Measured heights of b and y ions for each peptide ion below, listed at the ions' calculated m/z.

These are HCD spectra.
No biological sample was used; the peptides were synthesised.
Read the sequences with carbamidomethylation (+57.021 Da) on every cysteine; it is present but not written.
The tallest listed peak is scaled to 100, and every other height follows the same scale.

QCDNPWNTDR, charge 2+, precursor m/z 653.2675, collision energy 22
(1177.4691 3) y9
(1131.4160 2) b9
(1017.4385 23) y8
(915.3414 2) b7
(902.4115 13) y7
(801.2985 2) b6
(788.3686 100) y6
(691.3158 16) y5
(615.2191 2) b5
(589.2382 5) y9^2
(518.1664 13) b4
(509.2229 2) y8^2
(505.2365 37) y4
(451.7094 5) y7^2
(404.1234 5) b3
(394.6879 17) y6^2
(391.1936 23) y3
(290.1459 9) y2
(289.0965 14) b2
(175.1190 9) y1

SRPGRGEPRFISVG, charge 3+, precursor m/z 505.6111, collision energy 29
(961.5101 5) y9
(775.4461 39) y7
(670.8627 5) b12^2
(636.3464 100) y12^2
(627.3467 3) b11^2
(587.8200 2) y11^2
(570.8047 6) b10^2
(497.2705 11) b9^2
(370.6935 82) b7^2
(306.1722 3) b6^2
(277.6615 15) b5^2
(262.1397 3) y3
(244.1404 15) b2
(175.1077 12) y2

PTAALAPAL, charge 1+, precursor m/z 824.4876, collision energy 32
(693.3930 3) b8
(622.3559 6) b7
(525.3031 56) b6
(454.2660 61) b5
(371.2289 19) y4
(341.1819 100) b4
(300.1918 43) y3
(270.1448 37) b3
(203.1390 3) y2
(199.1077 12) b2